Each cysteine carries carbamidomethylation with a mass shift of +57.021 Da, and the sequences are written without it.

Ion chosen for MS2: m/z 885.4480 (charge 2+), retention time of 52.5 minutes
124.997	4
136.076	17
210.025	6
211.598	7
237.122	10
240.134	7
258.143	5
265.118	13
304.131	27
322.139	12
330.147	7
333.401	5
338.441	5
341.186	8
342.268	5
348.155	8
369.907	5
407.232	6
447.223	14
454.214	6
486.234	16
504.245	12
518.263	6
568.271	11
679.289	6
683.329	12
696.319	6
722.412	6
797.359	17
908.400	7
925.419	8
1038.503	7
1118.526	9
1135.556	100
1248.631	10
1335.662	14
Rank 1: YTGLSLPIQTQNFCK (very strong, 99%)
Modifications: only the fixed ones; Formula: C79H124N20O24S; Calculated monoisotopic mass: 1768.8818 Da; Precursor error: -0.2 ppm; Matched intensity: 72%; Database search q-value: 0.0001; Stretches of unproven order: Y1-T2, Q11-N12, F13-K15
What each peak is: {"454.214": "y3", "696.319": "y5", "797.359": "y6", "925.419": "y7", "1038.503": "y8", "1135.556": "y9", "568.271": "y9++", "1248.631": "y10", "1335.662": "y11", "265.118": "b2", "322.139": "b3", "679.289": "y5-NH3", "908.400": "y7-NH3", "1118.526": "y9-NH3", "304.131": "b3-H2O", "504.245": "b5-H2O", "237.122": "a2", "240.134": "int GLS-H2O", "258.143": "int GLS", "136.076": "immonium Y"}

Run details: The protease here was trypsin. The fragmentation method was HCD, and the measurements were made on Q Exactive.